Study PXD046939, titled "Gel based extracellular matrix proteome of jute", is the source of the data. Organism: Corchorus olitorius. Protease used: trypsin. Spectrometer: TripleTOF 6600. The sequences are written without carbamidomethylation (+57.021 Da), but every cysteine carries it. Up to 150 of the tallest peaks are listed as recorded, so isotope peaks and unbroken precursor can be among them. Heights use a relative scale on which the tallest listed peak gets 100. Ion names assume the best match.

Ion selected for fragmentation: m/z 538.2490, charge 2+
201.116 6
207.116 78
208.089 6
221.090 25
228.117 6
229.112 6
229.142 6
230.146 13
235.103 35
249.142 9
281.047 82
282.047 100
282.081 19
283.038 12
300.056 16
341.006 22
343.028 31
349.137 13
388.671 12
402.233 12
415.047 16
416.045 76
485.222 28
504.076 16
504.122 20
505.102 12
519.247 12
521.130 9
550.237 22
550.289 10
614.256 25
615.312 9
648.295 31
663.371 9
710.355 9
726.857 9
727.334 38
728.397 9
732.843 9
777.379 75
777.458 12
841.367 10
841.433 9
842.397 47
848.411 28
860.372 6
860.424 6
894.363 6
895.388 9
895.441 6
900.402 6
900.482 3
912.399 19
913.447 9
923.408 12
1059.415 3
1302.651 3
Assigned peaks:
207.116 a2
777.379 y6-CH4SO
727.334 y5
235.103 b2
485.222 y3
848.411 y7-CH4SO
614.256 y4
912.399 y7
349.137 b3
841.367 y6
895.388 y7-NH3
894.363 y7-H2O
Potential peptides:
1. YANIEYM(+15.99)R, 0.99
Modified residues: oxidation on M7
Formula: C47H70N12O15S
Backbone bonds with an ion: 5 of 7
Precursor neutral mass: 1074.483 Da
Stretches of unproven order: Y6-R8